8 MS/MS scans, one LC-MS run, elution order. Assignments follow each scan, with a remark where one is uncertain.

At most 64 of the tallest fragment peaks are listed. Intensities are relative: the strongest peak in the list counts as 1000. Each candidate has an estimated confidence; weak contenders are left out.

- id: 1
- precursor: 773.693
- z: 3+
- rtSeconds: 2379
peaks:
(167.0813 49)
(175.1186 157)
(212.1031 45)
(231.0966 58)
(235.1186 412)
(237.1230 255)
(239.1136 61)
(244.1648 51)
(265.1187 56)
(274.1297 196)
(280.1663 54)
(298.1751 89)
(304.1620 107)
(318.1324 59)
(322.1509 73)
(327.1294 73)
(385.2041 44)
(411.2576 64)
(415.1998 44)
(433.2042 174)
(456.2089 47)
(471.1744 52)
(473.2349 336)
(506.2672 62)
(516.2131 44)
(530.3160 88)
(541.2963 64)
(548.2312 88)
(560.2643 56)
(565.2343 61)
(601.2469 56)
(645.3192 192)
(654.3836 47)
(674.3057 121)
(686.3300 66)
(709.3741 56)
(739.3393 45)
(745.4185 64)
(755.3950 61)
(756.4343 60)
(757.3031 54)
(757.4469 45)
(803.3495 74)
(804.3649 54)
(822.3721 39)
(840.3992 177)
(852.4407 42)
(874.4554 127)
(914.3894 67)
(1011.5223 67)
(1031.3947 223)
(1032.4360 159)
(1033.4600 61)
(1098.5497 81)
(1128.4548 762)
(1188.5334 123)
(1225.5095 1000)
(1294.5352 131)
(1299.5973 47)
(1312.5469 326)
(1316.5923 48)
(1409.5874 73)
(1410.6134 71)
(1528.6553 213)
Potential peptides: {"TYTHTVHYQGVTQEGGSPNDK": "strong"}
Modifications: none
Monoisotopic mass: 2318.0564 Da
Cleavages seen: 8 of 20
Peak assignments:
mz,ion
473.2349,y4
237.1230,y4++
560.2643,y5 +S
674.3057,y7 +GG
803.3495,y8 +E
1316.5923,y13
265.1187,b2 +TY
840.3992,b7
1188.5334,b10 +YQG
456.2089,y4-NH3
914.3894,y9-NH3
1299.5973,y13-NH3
686.3300,b12-NH3++
Probable co-eluting peptide: HPSPPPC[Carbamidomethyl]PEDEER/2 at m/z 773.83, with y1 175.1186, b2 235.1186, y2 304.1620, b3 322.1509, y3 433.2042, y4 548.2312, y9 1128.4548, y10 1225.5095, y11 1312.5469, y12 1409.5874

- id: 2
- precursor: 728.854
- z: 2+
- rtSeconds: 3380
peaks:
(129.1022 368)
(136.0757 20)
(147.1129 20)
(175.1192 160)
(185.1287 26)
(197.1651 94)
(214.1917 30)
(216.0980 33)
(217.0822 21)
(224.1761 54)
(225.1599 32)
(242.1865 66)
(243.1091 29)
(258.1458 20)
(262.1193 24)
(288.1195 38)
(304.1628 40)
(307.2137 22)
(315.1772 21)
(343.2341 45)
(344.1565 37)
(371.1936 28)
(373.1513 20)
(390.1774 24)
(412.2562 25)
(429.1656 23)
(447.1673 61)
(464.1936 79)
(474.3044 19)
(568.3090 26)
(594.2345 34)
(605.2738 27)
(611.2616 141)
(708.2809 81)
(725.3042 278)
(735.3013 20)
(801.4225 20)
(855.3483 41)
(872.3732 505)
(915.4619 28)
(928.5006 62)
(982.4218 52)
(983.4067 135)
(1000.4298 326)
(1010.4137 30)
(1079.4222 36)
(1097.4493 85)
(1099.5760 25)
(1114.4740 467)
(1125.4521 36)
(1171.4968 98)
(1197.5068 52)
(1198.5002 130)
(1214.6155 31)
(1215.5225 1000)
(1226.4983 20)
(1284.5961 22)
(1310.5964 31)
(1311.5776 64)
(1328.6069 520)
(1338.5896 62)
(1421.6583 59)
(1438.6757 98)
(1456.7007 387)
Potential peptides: {"KLTNQFNFC[Carbamidomethyl]ER": "very strong"}
Modifications: carbamidomethylation on C9
Monoisotopic mass: 1455.6929 Da
Cleavages seen: 10 of 10
Peak assignments:
mz,ion
175.1192,y1 +R
304.1628,y2 +E
464.1936,y3 +C[Carbamidomethyl]
611.2616,y4 +F
725.3042,y5 +N
872.3732,y6 +F
1000.4298,y7 +Q
1114.4740,y8 +N
1215.5225,y9 +T
1328.6069,y10 +L
242.1865,b2 +KL
343.2341,b3 +T
447.1673,y3-NH3
594.2345,y4-NH3
708.2809,y5-NH3
855.3483,y6-NH3
982.4218,y7-H2O
983.4067,y7-NH3
1097.4493,y8-NH3
1197.5068,y9-H2O
1198.5002,y9-NH3
1310.5964,y10-H2O
1311.5776,y10-NH3
224.1761,b2-H2O
225.1599,b2-NH3
568.3090,b5-NH3
214.1917,a2
1456.7007,parent
216.0980,internal-TN
243.1091,internal-NQ
262.1193,internal-FN
344.1565,internal-TNQ
390.1774,internal-NQF

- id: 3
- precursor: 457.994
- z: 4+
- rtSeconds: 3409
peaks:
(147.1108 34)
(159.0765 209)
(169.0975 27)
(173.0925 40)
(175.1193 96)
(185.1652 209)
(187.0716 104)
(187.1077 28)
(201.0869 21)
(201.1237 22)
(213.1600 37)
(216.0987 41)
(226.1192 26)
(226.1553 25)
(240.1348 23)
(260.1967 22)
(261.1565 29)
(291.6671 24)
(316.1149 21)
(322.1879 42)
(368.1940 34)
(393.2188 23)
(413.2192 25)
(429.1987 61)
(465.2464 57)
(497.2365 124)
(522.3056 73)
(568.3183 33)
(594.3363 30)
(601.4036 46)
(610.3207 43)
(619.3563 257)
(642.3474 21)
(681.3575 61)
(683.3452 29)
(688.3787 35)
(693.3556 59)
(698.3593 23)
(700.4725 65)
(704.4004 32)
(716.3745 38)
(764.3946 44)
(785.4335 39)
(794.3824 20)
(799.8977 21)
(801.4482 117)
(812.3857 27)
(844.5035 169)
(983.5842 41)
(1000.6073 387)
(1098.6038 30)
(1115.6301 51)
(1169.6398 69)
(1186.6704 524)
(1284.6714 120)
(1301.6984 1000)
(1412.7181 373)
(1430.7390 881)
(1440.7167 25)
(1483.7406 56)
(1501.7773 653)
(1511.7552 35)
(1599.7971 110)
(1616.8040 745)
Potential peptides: {"IVDAEDADRPKPSLFR": "very strong"}
Modifications: none
Monoisotopic mass: 1827.9479 Da
Cleavages seen: 12 of 15
Peak assignments:
mz,ion
175.1193,y1 +R
322.1879,y2 +F
522.3056,y4 +SL
619.3563,y5 +P
844.5035,y7 +PK
1000.6073,y8 +R
1115.6301,y9 +D
1186.6704,y10 +A
1301.6984,y11 +D
1430.7390,y12 +E
1501.7773,y13 +A
1616.8040,y14 +D
213.1600,b2 +IV
983.5842,y8-NH3
1098.6038,y9-NH3
1169.6398,y10-NH3
1284.6714,y11-NH3
642.3474,y11-H2O++
1412.7181,y12-H2O
799.8977,y14-H2O++
185.1652,a2
610.3207,parent+++
159.0765,internal-DA-CO
173.0925,internal-AE-CO
187.0716,internal-DA
201.0869,internal-AE
201.1237,internal-SL
226.1553,internal-PK
316.1149,internal-DAE

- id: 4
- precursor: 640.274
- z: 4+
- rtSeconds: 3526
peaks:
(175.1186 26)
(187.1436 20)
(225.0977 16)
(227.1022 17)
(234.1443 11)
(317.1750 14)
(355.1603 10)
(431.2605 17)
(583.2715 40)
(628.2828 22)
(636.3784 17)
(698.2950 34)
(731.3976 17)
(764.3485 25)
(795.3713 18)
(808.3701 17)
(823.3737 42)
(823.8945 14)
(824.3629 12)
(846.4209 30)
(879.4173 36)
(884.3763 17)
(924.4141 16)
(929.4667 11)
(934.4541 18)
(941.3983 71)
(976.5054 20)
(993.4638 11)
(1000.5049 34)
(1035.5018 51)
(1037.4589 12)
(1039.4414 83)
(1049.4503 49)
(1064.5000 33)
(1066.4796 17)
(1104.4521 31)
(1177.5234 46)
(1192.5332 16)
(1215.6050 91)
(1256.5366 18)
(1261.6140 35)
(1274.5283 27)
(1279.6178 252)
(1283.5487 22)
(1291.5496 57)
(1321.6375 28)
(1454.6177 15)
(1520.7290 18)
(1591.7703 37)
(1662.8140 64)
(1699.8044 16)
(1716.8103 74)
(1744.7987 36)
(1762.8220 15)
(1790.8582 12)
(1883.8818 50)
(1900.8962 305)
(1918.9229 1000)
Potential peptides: {"SHDKPEEPEQNYYGWDGYESK": "strong"}
Modifications: none
Monoisotopic mass: 2557.0670 Da
Cleavages seen: 10 of 20
Peak assignments:
mz,ion
234.1443,y2 +SK
583.2715,y5 +GYE
698.2950,y6 +D
884.3763,y7 +W
941.3983,y8 +G
1104.4521,y9 +Y
225.0977,b2 +SH
1049.4503,b9
1177.5234,b10 +Q
1291.5496,b11 +N
1454.6177,b12 +Y
1274.5283,b11-NH3

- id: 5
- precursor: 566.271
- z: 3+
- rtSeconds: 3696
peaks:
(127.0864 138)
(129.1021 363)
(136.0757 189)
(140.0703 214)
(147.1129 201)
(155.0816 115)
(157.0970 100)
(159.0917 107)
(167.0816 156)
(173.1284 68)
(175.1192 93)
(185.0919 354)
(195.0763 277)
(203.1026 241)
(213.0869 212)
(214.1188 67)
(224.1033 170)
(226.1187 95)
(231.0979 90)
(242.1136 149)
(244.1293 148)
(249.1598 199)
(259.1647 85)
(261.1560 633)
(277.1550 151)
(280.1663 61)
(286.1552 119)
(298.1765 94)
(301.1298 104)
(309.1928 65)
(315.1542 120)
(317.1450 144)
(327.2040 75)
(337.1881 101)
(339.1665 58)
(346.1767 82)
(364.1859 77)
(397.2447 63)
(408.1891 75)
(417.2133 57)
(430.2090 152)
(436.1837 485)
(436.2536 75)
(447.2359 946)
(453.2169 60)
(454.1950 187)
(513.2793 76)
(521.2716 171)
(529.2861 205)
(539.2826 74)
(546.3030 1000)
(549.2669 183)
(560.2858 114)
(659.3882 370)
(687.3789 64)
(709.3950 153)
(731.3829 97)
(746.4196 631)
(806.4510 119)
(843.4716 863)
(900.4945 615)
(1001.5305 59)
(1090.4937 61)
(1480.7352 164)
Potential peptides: {"YSEVKDEGPYPWAR": "weak"}
Peak assignments:
mz,ion
175.1192,y1 +R
529.2861,y4 +PWA
1090.4937,y9
136.0757,imm. Y
159.0917,imm. W
Probable co-eluting peptide: ETGPSIVWNK/2 at m/z 565.80, with y1 147.1129, b2 231.0979, y2 261.1560, y3 447.2359, y4 546.3030, y5 659.3882, y6 746.4196, y7 843.4716, y8 900.4945

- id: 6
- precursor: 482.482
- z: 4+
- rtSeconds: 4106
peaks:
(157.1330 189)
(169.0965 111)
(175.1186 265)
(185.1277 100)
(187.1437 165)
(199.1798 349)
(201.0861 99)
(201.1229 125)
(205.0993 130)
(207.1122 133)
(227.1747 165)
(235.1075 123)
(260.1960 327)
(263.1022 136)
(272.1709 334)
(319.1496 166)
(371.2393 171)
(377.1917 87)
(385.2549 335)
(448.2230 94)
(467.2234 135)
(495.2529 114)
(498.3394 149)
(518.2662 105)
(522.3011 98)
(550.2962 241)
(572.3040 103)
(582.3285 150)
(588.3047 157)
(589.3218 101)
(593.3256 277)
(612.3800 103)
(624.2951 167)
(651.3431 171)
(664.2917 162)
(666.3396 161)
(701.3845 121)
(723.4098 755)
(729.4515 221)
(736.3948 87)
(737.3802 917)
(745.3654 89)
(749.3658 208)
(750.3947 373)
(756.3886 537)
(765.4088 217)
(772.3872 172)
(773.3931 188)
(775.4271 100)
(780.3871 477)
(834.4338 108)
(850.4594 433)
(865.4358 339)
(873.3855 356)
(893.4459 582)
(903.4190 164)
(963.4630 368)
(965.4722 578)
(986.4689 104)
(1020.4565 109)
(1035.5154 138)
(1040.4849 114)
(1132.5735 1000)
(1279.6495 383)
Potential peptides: {"MTDDGKFPAAHYGFELK": "strong"}
Modifications: none
Monoisotopic mass: 1925.8982 Da
Cleavages seen: 7 of 16
Peak assignments:
mz,ion
260.1960,y2 +LK
593.3256,y5 +GFE
756.3886,y6 +Y
893.4459,y7 +H
1035.5154,y9 +AA
518.2662,y9++
1132.5735,y10 +P
1279.6495,y11 +F
205.0993,a2
377.1917,internal-PAAH

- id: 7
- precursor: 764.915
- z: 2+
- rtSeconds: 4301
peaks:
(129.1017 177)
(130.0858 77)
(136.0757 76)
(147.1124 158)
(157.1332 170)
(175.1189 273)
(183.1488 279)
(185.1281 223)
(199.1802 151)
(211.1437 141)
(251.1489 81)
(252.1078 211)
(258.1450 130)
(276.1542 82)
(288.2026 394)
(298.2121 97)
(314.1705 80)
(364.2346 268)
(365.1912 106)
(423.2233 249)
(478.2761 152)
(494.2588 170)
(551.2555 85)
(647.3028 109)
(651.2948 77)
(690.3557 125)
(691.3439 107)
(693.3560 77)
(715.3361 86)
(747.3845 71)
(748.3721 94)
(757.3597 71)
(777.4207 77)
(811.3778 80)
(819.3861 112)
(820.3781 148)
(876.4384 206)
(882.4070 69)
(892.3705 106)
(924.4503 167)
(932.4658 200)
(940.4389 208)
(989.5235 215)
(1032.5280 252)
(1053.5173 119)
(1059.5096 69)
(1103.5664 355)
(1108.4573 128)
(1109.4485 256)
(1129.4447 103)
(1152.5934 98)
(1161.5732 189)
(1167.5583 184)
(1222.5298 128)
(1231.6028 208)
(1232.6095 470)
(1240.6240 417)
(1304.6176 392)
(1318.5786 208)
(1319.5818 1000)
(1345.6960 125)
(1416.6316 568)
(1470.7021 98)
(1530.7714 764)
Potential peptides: {"AIIAEVIEKEEER": "strong"}
Modifications: none
Monoisotopic mass: 1527.8144 Da
Cleavages seen: 5 of 12
Peak assignments:
mz,ion
175.1189,y1 +R
819.3861,y6
932.4658,y7 +I
185.1281,b2 +AI
298.2121,b3 +I
157.1332,a2
Probable co-eluting peptide: IIHNLADM[Oxidation]LAFEK/2 at m/z 765.90, with y1 147.1124, y2 276.1542, b3 364.2346, y3 423.2233, b4 478.2761, y4 494.2588, b7 777.4207, y8 940.4389

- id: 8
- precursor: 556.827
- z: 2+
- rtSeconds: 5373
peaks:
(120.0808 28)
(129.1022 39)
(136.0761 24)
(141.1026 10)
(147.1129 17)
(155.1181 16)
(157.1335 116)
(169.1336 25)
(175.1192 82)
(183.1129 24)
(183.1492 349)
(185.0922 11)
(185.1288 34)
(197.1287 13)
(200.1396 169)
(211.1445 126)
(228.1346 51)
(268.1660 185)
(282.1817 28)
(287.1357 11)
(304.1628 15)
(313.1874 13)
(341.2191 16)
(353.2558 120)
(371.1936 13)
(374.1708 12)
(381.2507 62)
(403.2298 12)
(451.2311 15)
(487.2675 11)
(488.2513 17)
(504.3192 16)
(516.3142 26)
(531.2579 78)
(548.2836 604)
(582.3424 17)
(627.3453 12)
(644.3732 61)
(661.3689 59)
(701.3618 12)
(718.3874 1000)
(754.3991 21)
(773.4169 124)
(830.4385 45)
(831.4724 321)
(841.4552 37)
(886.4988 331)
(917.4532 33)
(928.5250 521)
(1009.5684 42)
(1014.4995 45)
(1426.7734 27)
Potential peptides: {"ALPIGIPFER": "very strong"}
Modifications: none
Monoisotopic mass: 1111.6390 Da
Cleavages seen: 8 of 9
Peak assignments:
mz,ion
175.1192,y1 +R
304.1628,y2 +E
451.2311,y3 +F
548.2836,y4 +P
661.3689,y5 +I
718.3874,y6 +G
831.4724,y7 +I
928.5250,y8 +P
185.1288,b2 +AL
282.1817,b3 +P
287.1357,y2-NH3
531.2579,y4-NH3
701.3618,y6-NH3
157.1335,a2
183.1492,internal-LP-CO
211.1445,internal-LP
268.1660,internal-PIG
374.1708,internal-PFE
381.2507,internal-LPIG
120.0808,imm. F
Probable co-eluting peptide: NILEQLVER/2 at m/z 557.32, with b2 228.1346, b3 341.2191, y3 403.2298, y4 516.3142, y5 644.3732, y6 773.4169, y7 886.4988

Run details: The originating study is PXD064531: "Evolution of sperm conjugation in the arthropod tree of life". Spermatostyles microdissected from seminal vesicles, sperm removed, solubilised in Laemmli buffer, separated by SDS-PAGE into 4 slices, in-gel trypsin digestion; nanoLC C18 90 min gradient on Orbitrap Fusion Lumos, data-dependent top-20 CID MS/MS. The sample: organism: Cuerna striata; material: spermatostyles (pooled from several males); extract: SDS-PAGE gel slice, in-gel tryptic digest; fraction: gel slice 2. The protease used was trypsin. Recorded on Orbitrap Fusion Lumos.